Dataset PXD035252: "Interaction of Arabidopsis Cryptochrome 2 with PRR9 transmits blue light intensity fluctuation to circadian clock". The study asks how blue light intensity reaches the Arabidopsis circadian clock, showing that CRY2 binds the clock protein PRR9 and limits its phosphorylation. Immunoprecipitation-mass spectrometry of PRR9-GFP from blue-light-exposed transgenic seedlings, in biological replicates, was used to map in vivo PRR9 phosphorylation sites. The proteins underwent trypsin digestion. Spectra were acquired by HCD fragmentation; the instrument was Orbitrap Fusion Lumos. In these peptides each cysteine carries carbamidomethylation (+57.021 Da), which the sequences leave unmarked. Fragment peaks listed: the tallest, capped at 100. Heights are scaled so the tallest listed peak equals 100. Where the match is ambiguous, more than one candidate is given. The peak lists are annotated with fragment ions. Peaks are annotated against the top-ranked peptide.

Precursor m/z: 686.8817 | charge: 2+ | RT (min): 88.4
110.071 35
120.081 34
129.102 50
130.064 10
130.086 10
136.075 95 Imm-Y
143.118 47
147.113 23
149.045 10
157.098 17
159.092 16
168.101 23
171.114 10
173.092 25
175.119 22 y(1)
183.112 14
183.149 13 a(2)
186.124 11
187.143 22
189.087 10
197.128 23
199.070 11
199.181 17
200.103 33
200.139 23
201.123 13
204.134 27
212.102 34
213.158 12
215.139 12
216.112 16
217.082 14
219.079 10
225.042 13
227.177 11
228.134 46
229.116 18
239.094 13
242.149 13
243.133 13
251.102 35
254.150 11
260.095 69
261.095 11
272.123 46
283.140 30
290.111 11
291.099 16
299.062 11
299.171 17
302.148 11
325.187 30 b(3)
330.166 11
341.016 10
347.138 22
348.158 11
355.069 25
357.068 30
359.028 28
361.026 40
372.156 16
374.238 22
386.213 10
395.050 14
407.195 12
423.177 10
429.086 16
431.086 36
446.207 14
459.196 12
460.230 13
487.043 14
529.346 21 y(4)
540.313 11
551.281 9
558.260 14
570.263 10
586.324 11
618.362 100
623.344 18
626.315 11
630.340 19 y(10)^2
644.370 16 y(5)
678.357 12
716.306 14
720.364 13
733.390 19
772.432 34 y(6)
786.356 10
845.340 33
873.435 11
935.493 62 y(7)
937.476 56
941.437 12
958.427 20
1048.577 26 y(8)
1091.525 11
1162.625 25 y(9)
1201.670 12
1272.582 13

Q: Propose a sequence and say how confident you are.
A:
* LPNLYQDLLQR | very high, 99%

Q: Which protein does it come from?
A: E3 ubiquitin-protein ligase PRT6 (PRT6, F4KCC2), residues 1867 to 1877 (not unique: other genes encoding it, 3).